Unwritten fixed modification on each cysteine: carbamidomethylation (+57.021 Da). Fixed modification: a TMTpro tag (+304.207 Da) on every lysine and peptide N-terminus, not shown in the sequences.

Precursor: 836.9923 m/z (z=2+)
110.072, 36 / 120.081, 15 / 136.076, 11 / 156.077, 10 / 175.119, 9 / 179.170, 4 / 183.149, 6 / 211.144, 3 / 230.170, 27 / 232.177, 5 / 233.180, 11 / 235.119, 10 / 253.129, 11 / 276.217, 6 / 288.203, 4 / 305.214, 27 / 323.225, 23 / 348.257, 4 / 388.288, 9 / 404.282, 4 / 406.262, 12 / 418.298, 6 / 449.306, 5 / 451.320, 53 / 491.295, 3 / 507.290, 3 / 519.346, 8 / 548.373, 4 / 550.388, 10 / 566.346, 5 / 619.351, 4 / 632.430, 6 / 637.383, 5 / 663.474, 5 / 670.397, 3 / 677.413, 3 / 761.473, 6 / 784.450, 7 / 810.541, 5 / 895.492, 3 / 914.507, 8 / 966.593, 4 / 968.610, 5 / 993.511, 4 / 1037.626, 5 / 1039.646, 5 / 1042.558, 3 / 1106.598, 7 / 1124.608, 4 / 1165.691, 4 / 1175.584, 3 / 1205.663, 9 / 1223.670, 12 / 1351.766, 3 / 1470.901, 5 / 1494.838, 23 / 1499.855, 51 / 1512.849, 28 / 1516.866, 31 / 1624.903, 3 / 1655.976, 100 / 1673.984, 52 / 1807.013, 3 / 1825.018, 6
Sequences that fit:
1. TLLEQFADK | high, 99%
Calculated monoisotopic mass: 1671.9693 Da; Bond coverage: 8 of 8; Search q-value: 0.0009; From protein: ubiquitinyl hydrolase 1 (USP28, A0A9F3QSL9); Species: Python bivittatus
Peak annotations: y1 at 451.320, intact tag at 305.214, imm F at 120.081, b1 at 406.262, b2 at 519.346, y4 at 784.450, b4 at 761.473, b3 at 632.430, y3 at 637.383, y2 at 566.346, y5-NH3 at 895.492

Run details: Sample source (organism): Python bivittatus. Conditions of this sample: material: heart ventricle tissue; mixed: pooled feeding timepoints (TMT multiplex). Digestion was done with trypsin. The experiment used Q Exactive HF-X as its mass spectrometer. The peak lists were processed by MaxQuant, which moves fragments of known charge to their 1+ m/z.